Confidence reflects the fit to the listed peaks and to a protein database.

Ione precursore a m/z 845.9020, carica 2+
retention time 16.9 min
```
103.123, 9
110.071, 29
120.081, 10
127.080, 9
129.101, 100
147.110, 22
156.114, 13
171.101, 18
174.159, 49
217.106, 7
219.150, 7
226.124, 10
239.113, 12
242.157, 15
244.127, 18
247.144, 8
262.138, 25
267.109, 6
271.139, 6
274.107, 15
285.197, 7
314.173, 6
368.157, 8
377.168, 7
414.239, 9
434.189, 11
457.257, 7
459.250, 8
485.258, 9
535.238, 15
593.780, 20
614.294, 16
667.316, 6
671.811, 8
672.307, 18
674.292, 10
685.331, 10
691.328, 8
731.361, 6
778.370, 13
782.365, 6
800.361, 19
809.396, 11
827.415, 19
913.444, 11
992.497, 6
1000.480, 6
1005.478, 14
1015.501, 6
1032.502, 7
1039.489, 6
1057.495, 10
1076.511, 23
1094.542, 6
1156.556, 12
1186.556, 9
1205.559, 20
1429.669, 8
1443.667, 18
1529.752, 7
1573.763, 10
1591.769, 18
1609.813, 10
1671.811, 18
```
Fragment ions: 147.110 -> y1, 262.138 -> y2, 377.168 -> y3, 434.189 -> y4, 535.238 -> y5, 691.328 -> y7, 778.370 -> y8, 672.307 -> y13²⁺, 247.144 -> b2, 485.258 -> b4, 614.294 -> b5, 685.331 -> b6, 800.361 -> b7, 913.444 -> b8, 1000.480 -> b9, 1057.495 -> b10, 1156.556 -> b11, 1429.669 -> b14, 129.101 -> y1-H2O, 674.292 -> y7-NH3, 667.316 -> b6-H2O, 1039.489 -> b10-H2O, 219.150 -> a2, 457.257 -> a4, 368.157 -> int THE, 110.071 -> immonium H, 120.081 -> immonium F
Candidate sequences:
1) VFTHEADLSGVTGDN(+0.98)K | 99%
Calculated mass: 1689.7846 Da | Precursor mass error: +2.9 ppm | Explained intensity: 47% | Cleavages seen: 14 of 15 | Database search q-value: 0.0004 | Measured neutral mass: 1689.789 Da | Order taken from the database: V1-F2

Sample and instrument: Protease for the digest: trypsin.